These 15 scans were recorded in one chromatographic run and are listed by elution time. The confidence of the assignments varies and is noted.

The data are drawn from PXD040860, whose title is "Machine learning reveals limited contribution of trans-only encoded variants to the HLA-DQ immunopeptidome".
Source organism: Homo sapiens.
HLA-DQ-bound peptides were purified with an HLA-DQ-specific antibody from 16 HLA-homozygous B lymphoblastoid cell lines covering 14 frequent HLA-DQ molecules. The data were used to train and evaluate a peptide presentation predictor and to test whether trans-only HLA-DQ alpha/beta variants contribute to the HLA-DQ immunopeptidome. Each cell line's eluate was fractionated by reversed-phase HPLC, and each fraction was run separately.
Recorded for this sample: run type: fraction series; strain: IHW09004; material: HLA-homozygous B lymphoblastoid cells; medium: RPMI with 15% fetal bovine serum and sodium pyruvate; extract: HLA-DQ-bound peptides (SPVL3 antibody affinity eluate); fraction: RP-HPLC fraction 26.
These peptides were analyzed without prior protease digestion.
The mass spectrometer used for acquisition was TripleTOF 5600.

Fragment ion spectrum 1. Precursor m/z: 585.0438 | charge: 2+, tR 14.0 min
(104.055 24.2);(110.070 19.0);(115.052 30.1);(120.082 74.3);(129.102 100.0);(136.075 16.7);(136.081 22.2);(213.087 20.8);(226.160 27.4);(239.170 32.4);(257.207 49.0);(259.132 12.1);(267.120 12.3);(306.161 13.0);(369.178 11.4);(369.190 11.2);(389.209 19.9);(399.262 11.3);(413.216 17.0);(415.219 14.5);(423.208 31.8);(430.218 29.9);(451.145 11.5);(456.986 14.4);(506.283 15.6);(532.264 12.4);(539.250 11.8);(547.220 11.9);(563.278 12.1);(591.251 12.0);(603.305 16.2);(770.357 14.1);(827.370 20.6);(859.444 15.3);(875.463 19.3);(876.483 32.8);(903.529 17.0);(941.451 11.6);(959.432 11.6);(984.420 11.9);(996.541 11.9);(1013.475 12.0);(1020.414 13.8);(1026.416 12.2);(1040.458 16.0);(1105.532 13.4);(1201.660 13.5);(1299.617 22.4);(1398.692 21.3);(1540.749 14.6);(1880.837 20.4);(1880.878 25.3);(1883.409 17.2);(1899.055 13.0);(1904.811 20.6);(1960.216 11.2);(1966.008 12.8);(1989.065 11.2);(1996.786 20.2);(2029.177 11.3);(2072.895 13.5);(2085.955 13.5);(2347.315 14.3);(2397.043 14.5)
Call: no confident match

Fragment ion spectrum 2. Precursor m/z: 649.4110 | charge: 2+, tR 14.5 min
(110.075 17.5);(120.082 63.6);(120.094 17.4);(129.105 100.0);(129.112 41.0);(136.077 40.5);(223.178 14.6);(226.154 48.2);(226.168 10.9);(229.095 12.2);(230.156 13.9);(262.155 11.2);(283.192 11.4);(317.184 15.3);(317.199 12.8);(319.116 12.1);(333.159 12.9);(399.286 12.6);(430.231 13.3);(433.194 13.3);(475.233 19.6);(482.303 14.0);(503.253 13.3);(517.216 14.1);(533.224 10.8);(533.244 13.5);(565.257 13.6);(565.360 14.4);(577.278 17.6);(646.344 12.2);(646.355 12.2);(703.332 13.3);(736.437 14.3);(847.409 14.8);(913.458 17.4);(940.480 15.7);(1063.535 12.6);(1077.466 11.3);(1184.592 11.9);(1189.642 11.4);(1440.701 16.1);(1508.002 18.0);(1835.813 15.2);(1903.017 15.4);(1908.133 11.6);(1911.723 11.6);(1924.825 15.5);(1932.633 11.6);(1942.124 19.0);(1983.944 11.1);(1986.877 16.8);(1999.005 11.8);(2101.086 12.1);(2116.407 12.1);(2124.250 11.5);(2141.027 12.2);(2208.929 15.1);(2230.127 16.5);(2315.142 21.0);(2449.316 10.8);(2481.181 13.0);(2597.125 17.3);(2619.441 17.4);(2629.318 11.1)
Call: not identified

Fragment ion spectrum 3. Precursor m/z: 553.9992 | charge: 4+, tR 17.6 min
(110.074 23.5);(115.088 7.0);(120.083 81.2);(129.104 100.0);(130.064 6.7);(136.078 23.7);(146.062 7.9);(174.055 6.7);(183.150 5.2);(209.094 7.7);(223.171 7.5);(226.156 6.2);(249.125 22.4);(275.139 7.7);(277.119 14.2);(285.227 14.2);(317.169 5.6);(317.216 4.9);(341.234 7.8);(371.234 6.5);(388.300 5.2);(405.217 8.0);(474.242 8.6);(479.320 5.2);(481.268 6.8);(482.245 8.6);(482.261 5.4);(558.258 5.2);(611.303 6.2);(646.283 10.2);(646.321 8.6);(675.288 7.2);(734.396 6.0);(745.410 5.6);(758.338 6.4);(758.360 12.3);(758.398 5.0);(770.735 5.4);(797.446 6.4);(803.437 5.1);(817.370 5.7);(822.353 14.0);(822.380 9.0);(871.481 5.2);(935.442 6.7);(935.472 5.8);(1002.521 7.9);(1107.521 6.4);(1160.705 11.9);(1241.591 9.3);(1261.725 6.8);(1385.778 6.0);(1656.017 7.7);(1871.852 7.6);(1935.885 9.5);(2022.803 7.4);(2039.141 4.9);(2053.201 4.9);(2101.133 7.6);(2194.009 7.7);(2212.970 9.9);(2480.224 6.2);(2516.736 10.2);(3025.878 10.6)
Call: no confident match

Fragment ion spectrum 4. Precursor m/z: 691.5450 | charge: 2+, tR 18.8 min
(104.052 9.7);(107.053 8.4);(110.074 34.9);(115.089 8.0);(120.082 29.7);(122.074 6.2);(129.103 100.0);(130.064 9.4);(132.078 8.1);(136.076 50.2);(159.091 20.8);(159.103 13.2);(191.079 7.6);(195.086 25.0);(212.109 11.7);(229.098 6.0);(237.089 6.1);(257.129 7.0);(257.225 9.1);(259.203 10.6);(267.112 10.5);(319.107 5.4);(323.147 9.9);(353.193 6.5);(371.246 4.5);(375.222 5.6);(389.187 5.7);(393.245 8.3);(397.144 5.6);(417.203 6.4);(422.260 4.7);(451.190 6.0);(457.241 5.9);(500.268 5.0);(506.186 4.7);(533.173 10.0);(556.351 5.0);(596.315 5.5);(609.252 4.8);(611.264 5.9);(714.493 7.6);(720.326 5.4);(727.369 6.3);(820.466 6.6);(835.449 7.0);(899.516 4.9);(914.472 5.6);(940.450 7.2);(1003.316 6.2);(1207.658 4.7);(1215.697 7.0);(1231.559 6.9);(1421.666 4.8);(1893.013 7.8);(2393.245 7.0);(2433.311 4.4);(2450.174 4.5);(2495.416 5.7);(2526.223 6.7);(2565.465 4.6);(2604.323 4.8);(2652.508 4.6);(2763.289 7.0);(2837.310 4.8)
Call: unassigned

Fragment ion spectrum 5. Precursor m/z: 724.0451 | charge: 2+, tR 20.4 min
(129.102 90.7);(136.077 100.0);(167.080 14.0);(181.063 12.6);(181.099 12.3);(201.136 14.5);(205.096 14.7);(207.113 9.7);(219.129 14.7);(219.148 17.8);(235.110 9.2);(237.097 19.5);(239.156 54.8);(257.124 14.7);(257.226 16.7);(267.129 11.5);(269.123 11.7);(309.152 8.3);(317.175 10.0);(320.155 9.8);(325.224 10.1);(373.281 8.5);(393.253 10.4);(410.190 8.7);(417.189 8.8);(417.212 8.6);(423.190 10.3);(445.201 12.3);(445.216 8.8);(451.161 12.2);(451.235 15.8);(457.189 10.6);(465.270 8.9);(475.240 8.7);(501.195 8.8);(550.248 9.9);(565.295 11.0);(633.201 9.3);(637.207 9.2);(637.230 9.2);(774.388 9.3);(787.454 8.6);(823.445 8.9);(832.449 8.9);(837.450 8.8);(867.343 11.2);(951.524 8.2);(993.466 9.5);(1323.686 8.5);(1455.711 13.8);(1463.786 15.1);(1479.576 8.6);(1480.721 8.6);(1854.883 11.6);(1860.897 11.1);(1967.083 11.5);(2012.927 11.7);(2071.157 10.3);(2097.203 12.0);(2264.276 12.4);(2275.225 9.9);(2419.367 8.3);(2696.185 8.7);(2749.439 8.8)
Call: KLIIIIVLVVVLL-(amid) (60%)
Peak labels: none made

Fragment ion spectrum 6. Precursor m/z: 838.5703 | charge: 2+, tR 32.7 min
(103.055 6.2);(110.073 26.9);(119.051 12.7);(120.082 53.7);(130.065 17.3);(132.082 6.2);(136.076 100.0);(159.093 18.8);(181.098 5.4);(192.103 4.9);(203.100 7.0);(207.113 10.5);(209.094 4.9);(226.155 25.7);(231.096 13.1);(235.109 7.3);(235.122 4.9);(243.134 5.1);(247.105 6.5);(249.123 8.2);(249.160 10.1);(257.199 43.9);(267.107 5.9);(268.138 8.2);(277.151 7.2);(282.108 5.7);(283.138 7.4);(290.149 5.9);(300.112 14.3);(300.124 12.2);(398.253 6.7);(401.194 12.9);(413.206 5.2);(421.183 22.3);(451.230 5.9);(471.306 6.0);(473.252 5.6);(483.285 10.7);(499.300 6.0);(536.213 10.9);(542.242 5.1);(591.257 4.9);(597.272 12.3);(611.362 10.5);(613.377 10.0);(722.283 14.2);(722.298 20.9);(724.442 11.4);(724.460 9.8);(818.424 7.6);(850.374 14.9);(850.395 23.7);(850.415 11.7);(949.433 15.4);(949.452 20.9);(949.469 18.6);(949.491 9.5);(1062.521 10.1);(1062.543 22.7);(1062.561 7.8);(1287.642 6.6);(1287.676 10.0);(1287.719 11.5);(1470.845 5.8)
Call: no confident match

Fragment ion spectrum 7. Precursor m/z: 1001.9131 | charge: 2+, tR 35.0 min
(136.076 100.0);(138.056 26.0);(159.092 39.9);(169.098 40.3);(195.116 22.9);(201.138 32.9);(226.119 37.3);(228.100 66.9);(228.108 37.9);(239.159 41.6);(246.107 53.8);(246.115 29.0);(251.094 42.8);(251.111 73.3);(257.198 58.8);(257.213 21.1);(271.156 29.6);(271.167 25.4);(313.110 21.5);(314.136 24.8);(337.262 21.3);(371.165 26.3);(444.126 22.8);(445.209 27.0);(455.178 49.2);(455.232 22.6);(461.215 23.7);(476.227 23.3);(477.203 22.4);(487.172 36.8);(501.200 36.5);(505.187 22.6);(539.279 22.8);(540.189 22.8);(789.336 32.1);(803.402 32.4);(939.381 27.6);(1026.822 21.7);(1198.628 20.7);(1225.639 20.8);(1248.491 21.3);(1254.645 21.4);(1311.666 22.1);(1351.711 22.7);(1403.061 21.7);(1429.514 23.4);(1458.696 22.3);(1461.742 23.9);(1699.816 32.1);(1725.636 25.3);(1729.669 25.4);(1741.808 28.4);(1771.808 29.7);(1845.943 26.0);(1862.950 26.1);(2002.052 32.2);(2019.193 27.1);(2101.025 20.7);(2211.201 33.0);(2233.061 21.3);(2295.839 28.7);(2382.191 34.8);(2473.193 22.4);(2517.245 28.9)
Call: no confident match

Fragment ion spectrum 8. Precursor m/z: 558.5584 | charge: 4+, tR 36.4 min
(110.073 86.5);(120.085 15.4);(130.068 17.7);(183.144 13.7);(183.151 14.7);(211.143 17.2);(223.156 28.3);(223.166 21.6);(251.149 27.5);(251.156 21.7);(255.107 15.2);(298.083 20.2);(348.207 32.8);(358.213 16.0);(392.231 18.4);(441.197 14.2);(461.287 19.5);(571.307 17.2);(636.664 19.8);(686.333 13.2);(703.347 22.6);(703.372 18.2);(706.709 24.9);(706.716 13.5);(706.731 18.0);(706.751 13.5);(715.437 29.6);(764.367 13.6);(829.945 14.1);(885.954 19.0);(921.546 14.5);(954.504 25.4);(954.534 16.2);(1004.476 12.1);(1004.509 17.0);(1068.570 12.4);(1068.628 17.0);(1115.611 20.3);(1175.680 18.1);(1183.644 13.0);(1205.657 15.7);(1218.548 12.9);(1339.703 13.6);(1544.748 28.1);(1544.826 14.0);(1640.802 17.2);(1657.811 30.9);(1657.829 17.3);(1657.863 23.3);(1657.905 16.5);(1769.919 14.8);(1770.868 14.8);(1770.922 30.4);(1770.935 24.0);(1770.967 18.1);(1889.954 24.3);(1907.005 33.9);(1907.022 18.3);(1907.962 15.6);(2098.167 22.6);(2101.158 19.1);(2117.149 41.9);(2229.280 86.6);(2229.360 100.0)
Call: LPIHLLGLRVDWDDRWIN (90%)
Modifications: none
Bonds covered: 9 of 17
Peak labels:
  110.073 H immonium
  183.151 a2+
  211.143 b2+
  348.207 int. PIH
  461.287 b4+
  571.307 y4-NH3+
  636.664 y15+++
  686.333 y5-NH3+
  703.347 y5+
  706.716 y17+++
  764.367 y12-NH3++
  885.954 y14++
  954.504 y15++
  1004.476 y7+
  1218.548 y9+
  1544.748 y12+
  1640.802 y13-NH3+
  1657.829 y13+
  1770.935 y14+
  1889.954 y15-H2O+
  1907.962 y15+

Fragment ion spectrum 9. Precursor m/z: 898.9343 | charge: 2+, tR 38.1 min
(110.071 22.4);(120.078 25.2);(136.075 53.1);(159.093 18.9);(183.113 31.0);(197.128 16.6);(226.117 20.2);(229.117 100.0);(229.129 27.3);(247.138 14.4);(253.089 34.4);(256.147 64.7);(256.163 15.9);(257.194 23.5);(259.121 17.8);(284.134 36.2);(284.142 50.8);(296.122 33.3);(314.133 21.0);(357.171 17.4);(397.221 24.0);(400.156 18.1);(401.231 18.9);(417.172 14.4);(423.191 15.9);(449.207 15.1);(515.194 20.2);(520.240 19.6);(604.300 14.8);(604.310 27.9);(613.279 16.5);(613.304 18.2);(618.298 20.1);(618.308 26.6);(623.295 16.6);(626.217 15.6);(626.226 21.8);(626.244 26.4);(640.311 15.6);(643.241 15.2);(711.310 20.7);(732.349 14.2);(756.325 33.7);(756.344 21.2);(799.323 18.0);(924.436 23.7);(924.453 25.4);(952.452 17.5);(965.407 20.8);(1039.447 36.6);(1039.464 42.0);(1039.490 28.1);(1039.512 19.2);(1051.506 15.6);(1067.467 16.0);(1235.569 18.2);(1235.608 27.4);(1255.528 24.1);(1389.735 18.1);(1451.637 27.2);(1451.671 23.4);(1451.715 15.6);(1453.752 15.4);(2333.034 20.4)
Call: EEQLLGHFETLQDTH (45%) / QGQKGDSGVM(ox)GPPGKPGPS (10%)
More than one peptide fits the precursor and some of the fragments.
Peak labels (top candidate):
  110.071 H immonium
  120.078 F immonium
  613.304 b5+
  640.311 b11-H2O++

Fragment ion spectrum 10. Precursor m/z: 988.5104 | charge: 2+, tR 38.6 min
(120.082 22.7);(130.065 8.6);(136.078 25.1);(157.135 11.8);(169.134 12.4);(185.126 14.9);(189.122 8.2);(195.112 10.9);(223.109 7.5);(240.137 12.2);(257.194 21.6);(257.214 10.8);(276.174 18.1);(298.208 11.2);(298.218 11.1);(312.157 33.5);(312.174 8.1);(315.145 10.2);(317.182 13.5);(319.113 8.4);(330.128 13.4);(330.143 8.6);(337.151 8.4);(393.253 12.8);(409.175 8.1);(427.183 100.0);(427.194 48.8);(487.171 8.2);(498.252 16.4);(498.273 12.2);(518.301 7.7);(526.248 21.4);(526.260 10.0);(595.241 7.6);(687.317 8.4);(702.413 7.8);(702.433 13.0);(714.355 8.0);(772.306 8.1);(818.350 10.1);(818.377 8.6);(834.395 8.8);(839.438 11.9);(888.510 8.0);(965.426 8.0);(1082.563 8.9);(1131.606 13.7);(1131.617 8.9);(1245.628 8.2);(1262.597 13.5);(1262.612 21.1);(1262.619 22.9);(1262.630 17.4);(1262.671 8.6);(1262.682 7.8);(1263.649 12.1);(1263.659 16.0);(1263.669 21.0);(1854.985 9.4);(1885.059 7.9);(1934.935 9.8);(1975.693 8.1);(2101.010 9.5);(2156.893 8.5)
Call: AILFKEWQDMPVDDVIG (90%)
Modifications: none
Bonds covered: 7 of 16
Peak labels:
  120.082 F immonium
  157.135 a2+
  185.126 b2+
  189.122 y2+
  298.208 b3+
  702.413 b6+
  714.355 y7+
  888.510 b7+
  1131.606 b9+
  1245.628 b10-NH3+
  1262.619 b10+

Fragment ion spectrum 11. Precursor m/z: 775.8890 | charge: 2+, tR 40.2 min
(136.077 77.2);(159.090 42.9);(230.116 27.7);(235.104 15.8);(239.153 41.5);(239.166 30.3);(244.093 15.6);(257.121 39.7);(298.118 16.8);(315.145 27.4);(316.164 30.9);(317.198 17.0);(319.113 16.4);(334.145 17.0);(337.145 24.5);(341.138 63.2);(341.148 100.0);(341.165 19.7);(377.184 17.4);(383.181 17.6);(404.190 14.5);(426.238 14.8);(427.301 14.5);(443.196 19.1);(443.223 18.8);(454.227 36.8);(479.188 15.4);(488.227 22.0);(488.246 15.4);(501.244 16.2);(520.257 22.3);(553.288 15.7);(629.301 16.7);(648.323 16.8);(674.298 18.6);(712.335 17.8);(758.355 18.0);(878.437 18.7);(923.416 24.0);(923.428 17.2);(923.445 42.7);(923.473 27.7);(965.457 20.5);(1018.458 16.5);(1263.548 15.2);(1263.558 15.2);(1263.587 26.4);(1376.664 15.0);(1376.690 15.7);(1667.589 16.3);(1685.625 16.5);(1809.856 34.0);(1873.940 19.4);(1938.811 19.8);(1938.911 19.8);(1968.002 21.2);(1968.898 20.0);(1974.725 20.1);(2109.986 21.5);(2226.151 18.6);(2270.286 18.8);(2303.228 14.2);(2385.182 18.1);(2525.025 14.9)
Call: FSVWQQFPDQIVG (85%)
Modifications: none
Bonds covered: 6 of 12
Peak labels:
  159.090 W immonium
  235.104 b2+
  316.164 b3-H2O+
  520.257 b4+
  648.323 b5+
  758.355 b6-H2O+
  923.445 b7+
  1263.587 b10+
  1376.664 b11+

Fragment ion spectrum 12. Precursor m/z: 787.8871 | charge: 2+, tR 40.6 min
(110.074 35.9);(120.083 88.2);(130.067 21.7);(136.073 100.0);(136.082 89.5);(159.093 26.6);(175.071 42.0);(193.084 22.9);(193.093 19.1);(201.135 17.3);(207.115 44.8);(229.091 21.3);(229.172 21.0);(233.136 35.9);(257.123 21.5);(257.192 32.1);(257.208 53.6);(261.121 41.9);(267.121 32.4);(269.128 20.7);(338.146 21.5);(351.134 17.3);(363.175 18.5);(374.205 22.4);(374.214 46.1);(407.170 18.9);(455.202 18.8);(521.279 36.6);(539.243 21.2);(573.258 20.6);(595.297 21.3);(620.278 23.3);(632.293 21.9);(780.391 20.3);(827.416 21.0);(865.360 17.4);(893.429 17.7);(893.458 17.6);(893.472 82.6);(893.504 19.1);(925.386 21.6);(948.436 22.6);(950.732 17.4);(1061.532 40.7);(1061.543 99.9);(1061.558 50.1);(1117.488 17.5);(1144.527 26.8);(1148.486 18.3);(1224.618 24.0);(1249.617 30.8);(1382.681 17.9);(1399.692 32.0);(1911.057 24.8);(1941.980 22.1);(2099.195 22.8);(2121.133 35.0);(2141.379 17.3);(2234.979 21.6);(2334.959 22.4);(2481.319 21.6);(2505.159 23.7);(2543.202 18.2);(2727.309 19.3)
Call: LPYLFQMPAYASSS (85%)
Modifications: none
Bonds covered: 5 of 13
Peak labels:
  120.083 F immonium
  136.073 Y immonium
  175.071 y2-H2O+
  193.084 y2+
  374.205 b3+
  407.170 int. FQM
  521.279 int. PYLF
  893.458 b7+
  1061.543 b9+
  1224.618 b10+
  1382.681 b12+

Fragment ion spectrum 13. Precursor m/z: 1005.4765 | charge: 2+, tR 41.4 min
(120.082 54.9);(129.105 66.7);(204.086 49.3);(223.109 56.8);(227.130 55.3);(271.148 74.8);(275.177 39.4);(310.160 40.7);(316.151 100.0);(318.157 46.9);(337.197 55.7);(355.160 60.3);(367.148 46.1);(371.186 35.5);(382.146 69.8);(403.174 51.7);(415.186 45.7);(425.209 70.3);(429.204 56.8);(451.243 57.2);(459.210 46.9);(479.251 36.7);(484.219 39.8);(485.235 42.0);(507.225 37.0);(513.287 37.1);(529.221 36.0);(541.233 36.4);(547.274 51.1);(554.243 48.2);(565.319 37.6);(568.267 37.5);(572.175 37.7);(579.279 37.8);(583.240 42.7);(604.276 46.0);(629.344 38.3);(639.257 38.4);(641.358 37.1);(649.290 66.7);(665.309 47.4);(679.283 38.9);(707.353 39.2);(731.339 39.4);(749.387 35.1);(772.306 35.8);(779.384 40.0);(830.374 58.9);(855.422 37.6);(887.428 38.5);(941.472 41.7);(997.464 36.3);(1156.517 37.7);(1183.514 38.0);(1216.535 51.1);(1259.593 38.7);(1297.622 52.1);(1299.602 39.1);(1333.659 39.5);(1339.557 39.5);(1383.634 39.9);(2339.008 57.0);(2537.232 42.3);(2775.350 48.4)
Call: not identified

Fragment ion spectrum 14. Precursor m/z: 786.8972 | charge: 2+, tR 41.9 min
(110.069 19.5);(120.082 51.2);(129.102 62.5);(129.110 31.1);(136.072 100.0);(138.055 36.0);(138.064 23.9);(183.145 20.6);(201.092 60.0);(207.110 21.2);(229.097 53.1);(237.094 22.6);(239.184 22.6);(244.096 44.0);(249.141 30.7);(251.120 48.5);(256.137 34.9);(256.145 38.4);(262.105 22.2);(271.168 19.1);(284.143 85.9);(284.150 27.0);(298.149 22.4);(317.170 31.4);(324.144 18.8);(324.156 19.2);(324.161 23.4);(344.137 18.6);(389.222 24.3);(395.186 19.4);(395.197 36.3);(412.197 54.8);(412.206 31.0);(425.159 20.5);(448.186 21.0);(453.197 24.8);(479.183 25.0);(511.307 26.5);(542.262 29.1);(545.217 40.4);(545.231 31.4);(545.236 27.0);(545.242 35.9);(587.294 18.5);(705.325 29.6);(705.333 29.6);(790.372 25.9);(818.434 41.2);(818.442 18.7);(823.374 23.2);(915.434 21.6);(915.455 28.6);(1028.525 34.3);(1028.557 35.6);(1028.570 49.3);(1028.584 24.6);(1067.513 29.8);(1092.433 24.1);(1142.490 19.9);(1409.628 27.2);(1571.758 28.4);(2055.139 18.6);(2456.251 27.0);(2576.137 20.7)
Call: LPPEAFYPIPWQD (90%)
Modifications: none
Bonds covered: 5 of 12
Peak labels:
  120.082 F immonium
  183.145 a2+
  244.096 y2-H2O+
  262.105 y2+
  448.186 y3+
  545.236 y4+
  818.434 b7+
  915.455 b8+
  1028.557 b9+

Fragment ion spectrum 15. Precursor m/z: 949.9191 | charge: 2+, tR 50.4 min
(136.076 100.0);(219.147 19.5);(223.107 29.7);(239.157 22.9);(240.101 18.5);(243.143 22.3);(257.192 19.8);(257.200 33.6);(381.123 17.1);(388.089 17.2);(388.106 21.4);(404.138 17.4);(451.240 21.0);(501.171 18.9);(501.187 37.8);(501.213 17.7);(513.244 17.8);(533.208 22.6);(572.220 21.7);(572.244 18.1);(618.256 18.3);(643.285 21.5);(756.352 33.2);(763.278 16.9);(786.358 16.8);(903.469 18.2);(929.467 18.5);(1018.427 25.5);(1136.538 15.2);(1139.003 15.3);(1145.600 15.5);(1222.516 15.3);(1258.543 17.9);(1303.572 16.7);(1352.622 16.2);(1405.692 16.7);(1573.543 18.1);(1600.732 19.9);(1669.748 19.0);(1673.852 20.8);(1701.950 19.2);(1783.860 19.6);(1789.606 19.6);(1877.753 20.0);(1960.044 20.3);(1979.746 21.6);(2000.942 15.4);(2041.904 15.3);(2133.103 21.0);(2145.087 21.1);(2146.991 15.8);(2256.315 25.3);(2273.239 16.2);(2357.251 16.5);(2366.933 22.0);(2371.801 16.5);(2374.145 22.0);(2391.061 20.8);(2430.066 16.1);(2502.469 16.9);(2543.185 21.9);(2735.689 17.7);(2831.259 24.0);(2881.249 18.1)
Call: unknown